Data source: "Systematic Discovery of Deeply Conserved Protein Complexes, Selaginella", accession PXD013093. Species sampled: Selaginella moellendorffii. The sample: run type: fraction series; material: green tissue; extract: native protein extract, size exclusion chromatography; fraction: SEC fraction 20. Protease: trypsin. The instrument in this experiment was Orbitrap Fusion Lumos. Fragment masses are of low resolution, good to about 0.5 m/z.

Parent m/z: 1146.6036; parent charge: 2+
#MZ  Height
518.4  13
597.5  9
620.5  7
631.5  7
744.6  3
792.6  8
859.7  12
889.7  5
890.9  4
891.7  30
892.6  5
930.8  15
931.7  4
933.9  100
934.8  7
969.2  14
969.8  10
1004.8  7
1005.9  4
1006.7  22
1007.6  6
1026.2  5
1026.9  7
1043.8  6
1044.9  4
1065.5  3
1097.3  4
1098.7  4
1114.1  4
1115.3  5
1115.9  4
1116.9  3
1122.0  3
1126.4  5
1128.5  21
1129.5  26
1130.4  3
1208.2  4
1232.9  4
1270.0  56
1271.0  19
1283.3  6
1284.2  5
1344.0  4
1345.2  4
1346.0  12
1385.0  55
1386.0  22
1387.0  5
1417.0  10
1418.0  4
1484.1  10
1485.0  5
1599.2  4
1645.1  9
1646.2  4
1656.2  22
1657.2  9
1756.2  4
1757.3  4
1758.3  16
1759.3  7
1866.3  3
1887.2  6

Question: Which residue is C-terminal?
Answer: Lysine (K).

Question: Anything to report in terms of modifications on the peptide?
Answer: No reportable modification.

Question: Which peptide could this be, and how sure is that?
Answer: {"QLNAPLGDVDPEIADIIELEK": "secure"}

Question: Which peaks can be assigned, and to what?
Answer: y4 at 518.4, b6-NH3 at 620.5, y5 at 631.5, y6 at 744.6, b8-NH3 at 792.6, y7 at 859.7, b9-NH3 at 891.7, b9-NH3 isotope at 892.6, y8 at 930.8, y8 isotope at 931.7, y17++ at 933.9, y18++ at 969.2, b10-NH3 at 1006.7, b10-NH3 isotope at 1007.6, y19++ at 1026.2, y9-NH3 at 1026.9, y9 at 1043.8, y9 isotope at 1044.9, b12-NH3 at 1232.9, y11 at 1270.0, y11 isotope at 1271.0, b13-NH3 at 1346.0, y12 at 1385.0, y12 isotope at 1386.0, b14-NH3 at 1417.0, b14-NH3 isotope at 1418.0, y13 at 1484.1, y13 isotope at 1485.0, y14 at 1599.2, b16-NH3 at 1645.1, b16-NH3 isotope at 1646.2, y15 at 1656.2, y15 isotope at 1657.2, b17-NH3 at 1758.3, b17-NH3 isotope at 1759.3, y17 at 1866.3, b18-NH3 at 1887.2

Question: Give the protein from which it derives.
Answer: Serine hydroxymethyltransferase (SELMODRAFT_271551, D8SGB5), residues 67 to 87 (other genes whose proteins hold it: 1).

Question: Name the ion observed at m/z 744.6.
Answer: m/z 744.6 is identified as y6, representing the last 6 residues (IIELEK), charge 1+.

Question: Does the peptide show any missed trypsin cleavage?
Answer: None.

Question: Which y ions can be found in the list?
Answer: y4, y5, y6, y7, y8, y9, y11, y12, y13, y14, y15, y17, y18 and y19.